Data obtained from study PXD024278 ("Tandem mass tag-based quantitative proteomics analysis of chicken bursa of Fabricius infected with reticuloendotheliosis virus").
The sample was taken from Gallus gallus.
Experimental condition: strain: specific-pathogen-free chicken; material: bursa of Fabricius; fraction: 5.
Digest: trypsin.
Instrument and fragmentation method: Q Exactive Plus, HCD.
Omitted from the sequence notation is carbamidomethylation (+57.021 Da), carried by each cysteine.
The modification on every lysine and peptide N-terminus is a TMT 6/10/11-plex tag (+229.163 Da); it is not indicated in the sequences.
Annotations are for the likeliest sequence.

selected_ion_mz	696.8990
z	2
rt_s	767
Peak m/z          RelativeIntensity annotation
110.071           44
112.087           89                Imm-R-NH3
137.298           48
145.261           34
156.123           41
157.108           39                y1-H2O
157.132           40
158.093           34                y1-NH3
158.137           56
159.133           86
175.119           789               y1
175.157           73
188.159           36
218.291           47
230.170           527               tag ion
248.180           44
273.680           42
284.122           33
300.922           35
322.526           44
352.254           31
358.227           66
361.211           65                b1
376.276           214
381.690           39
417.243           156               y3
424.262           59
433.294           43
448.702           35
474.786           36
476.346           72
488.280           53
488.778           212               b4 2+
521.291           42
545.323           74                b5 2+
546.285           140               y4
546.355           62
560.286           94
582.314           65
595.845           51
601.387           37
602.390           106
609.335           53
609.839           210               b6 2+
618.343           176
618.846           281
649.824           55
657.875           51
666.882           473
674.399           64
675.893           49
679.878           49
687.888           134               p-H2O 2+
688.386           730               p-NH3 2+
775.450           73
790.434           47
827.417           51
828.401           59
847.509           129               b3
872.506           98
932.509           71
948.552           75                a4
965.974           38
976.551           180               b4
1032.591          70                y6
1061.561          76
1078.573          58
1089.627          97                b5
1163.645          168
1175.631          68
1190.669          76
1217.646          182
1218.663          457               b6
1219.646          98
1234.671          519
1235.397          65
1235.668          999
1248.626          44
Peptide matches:
* MKEEIER - probable, 85%
Molecular formula: C54[13C]8H107N13[15N]2O18S; Monoisotopic mass: 1391.7848 Da; Intensity explained: 42%; Cleavages seen: 5 of 6; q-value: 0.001; Species: Gallus gallus; Measured neutral mass: 1391.783 Da